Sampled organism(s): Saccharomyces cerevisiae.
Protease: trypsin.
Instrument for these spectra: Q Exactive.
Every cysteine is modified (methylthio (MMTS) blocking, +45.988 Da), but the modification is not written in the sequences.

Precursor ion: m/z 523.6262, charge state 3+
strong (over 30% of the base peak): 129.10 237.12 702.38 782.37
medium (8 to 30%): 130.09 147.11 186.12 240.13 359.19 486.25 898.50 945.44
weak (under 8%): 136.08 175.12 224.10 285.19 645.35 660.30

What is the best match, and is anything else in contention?
GKVEKEPVGTGKPDK, 0.99

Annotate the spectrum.
129.10 y1-H2O; 130.09 y1-NH3; 147.11 y1; 186.12 b2; 285.19 b3; 359.19 y3; 486.25 int. VEKE; 645.35 y6; 702.38 y7; 898.50 y9

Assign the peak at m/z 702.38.
The ion y7 gives the peak at m/z 702.38; it corresponds to the last 7 residues (GTGKPDK), charge 1+.